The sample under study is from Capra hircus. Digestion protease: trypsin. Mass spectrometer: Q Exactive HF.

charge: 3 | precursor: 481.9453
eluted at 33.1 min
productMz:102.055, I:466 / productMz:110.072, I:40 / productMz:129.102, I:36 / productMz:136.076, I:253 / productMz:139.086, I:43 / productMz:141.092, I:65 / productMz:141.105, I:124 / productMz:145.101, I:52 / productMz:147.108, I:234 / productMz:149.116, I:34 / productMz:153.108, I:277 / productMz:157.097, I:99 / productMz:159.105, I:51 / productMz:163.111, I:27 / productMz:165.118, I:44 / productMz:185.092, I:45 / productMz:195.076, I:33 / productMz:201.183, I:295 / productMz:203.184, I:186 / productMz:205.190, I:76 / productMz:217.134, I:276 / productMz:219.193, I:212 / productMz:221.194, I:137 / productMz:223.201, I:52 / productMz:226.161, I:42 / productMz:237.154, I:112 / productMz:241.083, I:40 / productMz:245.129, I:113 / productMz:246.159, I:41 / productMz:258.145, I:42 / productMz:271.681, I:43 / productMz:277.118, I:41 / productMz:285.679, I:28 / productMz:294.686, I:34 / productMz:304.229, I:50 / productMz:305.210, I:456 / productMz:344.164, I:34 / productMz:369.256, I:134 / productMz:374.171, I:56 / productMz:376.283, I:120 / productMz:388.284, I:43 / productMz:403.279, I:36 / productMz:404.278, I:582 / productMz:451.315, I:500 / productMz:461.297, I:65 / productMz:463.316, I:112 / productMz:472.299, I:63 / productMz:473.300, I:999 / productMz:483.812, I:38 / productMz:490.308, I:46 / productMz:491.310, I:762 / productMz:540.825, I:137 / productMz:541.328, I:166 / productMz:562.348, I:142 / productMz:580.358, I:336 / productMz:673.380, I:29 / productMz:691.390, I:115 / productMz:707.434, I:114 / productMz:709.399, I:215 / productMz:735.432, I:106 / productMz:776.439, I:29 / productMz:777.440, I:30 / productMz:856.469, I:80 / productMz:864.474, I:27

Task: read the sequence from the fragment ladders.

Precursor at m/z 481.9453 and 3+, hence neutral mass 1442.814 Da.

Starting from water plus a proton (19.018), the y series reads from the C-terminus:
y1 451.315: +432.297 = K(+304.21)
y2 580.358: +129.043 = E
y3 709.399: +129.041 = E
y4 856.469: +147.070 = F
Gap between the last y ion and the whole peptide (MH+): 587.35 = a gap, perhaps P + W, after taking off the terminal +304.21

b ions: N-terminus first, starting mass one proton (1.007):
b1 404.278: +403.271 = V with the terminal +304.21
b2 491.310: +87.032 = S
b4 735.432: +244.122 = a gap, perhaps F + P, or L/I + M
b5 864.474: +129.042 = E
The gap from the last b ion to the whole peptide (MH+, less water) is 561.34, which corresponds to a gap, perhaps E + K(+304.21)

b 491.310 plus y 856.469 differs from the neutral mass plus two protons by 97.05 = P

Match = (itraq8)-VSPFEEK(itraq8), mass (calc.) = 1442.823 Da.

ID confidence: confident
Labelled peaks:
* 473.300 = b_2-H2O
* 491.310 = b_2
* 404.278 = b_1
* 451.315 = y_1
* 102.055 = immonium E
* 305.210 = whole tag
* 580.358 = y_2
* 217.134 = int PF-CO
* 709.399 = y_3
* 562.348 = y_2-H2O
* 376.283 = a_1
* 691.390 = y_3-H2O
* 707.434 = a_4
* 245.129 = int PF
* 463.316 = a_2
* 735.432 = b_4
* 157.097 = int SP-CO
* 856.469 = y_4
* 374.171 = int PFE
* 185.092 = int SP
* 226.161 = y_1^2+
* 277.118 = int FE
* 864.474 = b_5